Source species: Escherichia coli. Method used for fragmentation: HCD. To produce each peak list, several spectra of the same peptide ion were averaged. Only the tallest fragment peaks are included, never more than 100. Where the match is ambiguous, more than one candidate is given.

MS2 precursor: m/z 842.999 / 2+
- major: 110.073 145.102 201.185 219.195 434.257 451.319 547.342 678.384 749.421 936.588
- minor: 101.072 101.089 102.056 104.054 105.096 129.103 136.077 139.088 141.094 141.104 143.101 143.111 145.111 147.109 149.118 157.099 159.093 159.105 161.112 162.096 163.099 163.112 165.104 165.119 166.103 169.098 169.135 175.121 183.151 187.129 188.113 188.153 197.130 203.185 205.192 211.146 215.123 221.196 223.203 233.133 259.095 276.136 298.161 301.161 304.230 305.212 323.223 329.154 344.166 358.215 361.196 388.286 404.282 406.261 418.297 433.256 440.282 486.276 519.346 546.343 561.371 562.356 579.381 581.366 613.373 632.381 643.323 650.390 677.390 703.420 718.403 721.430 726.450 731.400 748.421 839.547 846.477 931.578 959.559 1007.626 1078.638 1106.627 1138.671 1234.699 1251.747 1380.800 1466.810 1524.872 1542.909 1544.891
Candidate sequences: {"(itraq8)-EIMAPLFQK(itraq8)": "99%"}
Chemical formula: C64[13C]14H129N17[15N]2O19S; Calculated mass: 1683.9843 Da; Intensity explained: 49%; Species: Escherichia coli
Annotated peaks:
451.319,y1
579.381,y2
726.450,y3
936.588,y5
1007.626,y6
1138.671,y7
1251.747,y8
434.257,b1
547.342,b2
678.384,b3
749.421,b4
846.477,b5
959.559,b6
1106.627,b7
1234.699,b8
561.371,y2-H2O
562.356,y2-NH3
406.261,a1
519.346,a2
650.390,a3
721.430,a4
1078.638,a7
141.104,internal AP-CO
169.098,internal AP
183.151,internal PL-CO
211.146,internal PL
276.136,internal FQ
358.215,internal PLF
486.276,internal PLFQ
101.072,Q immonium
102.056,E immonium
104.054,M immonium
305.212,whole tag